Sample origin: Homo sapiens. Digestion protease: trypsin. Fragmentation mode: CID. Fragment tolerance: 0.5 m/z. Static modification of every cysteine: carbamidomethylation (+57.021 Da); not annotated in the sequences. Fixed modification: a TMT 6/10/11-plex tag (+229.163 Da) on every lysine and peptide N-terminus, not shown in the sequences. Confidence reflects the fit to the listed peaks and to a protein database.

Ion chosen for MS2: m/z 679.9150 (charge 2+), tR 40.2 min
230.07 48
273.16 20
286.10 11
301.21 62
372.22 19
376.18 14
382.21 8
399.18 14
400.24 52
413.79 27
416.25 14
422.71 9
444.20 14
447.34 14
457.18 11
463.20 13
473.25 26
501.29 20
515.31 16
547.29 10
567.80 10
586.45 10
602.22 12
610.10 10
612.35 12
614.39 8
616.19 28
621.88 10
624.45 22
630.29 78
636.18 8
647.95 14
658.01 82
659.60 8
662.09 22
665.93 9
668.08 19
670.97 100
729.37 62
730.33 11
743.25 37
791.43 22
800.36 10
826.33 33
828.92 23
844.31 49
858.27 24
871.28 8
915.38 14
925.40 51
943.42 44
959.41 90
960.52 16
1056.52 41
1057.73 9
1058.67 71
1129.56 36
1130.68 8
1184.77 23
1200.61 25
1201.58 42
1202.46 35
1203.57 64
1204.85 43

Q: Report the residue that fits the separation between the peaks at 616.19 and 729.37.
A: The spacing comes out at 113.18. That corresponds to leucine or isoleucine (L/I), residue mass 113.08.

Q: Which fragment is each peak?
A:
m/z 670.97: precursor-H2O(2+)
m/z 959.41: y8
m/z 630.29: b4
m/z 1058.67: y9
m/z 301.21: b1
m/z 729.37: y6
m/z 400.24: b2
m/z 925.40: b7-H2O
m/z 844.31: b6
m/z 943.42: b7
m/z 1056.52: b8
m/z 743.25: b5
m/z 826.33: b6-H2O
m/z 616.19: y5
m/z 473.25: a3
m/z 858.27: y7
m/z 1184.77: b9
m/z 501.29: b3
m/z 273.16: a1
m/z 372.22: a2
m/z 960.52: y8 iso1
m/z 515.31: y4
m/z 399.18: y3-NH3
m/z 416.25: y3
m/z 602.22: a4
m/z 612.35: b4-H2O
m/z 730.33: y6 iso1
m/z 286.10: y2-NH3
m/z 382.21: b2-H2O

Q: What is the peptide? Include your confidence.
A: AVTELTVIQR
P(correct): 99%
Also possible: none found

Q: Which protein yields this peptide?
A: Transmembrane protein 132E (TMEM132E, Q6IEE7), residues 427 to 436.

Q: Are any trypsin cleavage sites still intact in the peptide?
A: It has none.